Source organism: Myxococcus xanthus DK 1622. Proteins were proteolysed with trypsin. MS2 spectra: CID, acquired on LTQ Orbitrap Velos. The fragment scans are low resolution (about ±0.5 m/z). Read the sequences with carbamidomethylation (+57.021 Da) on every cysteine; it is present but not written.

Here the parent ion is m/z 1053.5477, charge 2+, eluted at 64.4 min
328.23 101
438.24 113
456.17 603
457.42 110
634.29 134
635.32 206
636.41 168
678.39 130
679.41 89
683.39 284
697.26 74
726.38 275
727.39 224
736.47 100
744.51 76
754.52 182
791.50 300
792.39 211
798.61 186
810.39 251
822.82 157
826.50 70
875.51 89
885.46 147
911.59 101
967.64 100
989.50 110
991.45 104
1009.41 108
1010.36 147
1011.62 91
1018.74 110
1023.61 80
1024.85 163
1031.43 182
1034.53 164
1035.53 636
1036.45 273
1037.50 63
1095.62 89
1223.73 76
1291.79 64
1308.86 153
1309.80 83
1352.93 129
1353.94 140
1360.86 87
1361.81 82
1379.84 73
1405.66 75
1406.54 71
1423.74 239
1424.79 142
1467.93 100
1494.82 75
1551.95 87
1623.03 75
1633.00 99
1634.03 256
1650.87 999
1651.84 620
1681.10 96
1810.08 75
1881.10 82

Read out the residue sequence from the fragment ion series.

Charge 2+ and m/z 1053.5477 put the neutral mass of the precursor at 2105.081 Da.

In the y series, reading runs from the C-terminus and begins at water plus a proton (19.018):
y? 456.17: +437.15 = an unassigned stretch
y? 683.39: +227.22 = a gap that could be A + R, or K/Q + V, or L/I + N
y? 798.61: +115.22 = D
y? 911.59: +112.98 = L/I
y? 1024.85: +113.26 = L/I
y? 1095.62: +70.77 = A
y? 1223.73: +128.11 = K/Q
y? 1352.93: +129.20 = E
y? 1467.93: +115.00 = D
y? 1681.10: +213.17 = a gap that could be G + R, or N + V
y? 1810.08: +128.98 = E
y? 1881.10: +71.02 = A
Delta (MH+ - last y): 224.99 = a gap that could be K/Q + P

b ladder (N-terminus first), start = proton (1.007):
b? 754.52: +753.51 = an unassigned stretch
b? 1011.62: +257.10 = a gap that could be A + W, or C(+57.02) + P, or E + K/Q, or R + T
b? 1308.86: +297.24 = a gap that could be C(+57.02) + H
b? 1423.74: +114.88 = D
b? 1494.82: +71.08 = A
b? 1551.95: +57.13 = G
b? 1650.87: +98.92 = V
Step from the final b ion to the whole peptide (MH+ - H2O): 437.21 = an unassigned stretch

Combined: <224.99>AE<213.17>DE(K/Q)ALLDAGV<437.15>. These steps give only the mass of each gap. I and L are not distinguished.

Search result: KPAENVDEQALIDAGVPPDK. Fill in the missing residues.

224.99 Da is KP, whose residues add up to 225.148.
213.17 Da is NV, whose residues add up to 213.111.
437.15 Da is PPDK, whose residues add up to 437.227.
Calculated mass 2105.064 Da; observed 2105.081 Da.

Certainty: highly likely
Interpreted peaks:
456.17: y4+
683.39: y7+
798.61: y8+
911.59: y9+
1024.85: y10+
1095.62: y11+
1223.73: y12+
1352.93: y13+
1467.93: y14+
1681.10: y16+
1810.08: y17+
1881.10: y18+
989.50: y19++
754.52: b7+
1011.62: b9+
1308.86: b12+
1423.74: b13+
1494.82: b14+
1551.95: b15+
1650.87: b16+
438.24: y4-H2O+
736.47: b7-H2O+
1291.79: b12-NH3+
1405.66: b13-H2O+
1633.00: b16-H2O+
1634.03: b16-NH3+
726.38: a7+
1623.03: a16+
1309.80: b12+ iso1
1406.54: b13-H2O+ iso1
1424.79: b13+ iso1
1651.84: b16+ iso1